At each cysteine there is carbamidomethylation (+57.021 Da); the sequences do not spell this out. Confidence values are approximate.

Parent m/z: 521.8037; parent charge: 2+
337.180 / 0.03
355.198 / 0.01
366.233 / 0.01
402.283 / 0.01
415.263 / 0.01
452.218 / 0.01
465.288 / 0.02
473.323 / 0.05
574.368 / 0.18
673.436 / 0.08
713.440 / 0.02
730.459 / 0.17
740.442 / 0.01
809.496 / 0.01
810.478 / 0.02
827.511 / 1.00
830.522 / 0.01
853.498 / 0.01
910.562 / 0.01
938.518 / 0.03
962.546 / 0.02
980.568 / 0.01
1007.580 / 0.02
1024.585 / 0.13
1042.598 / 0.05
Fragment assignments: 402.283 is y3 | 473.323 is y4 | 574.368 is y5 | 673.436 is y6 | 730.459 is y7 | 827.511 is y8 | 809.496 is y8-H2O | 810.478 is y8-NH3 | 452.218 is b5-NH3 | 1042.598 is parent | 355.198 is int TPGV
Proposed sequence: NTPGVTAVKR - secure
Mods: none; Molecular formula: C44H79N15O14; Monoisotopic mass: 1041.5931 Da; Precursor mass error: -0.2 ppm; Explained intensity: 82%; Bonds covered: 6 of 9

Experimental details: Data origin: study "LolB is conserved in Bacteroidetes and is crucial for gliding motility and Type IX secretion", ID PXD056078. Sample from Flavobacterium johnsoniae. Digestion of the proteins employed trypsin. Analysis was carried out on timsTOF Pro.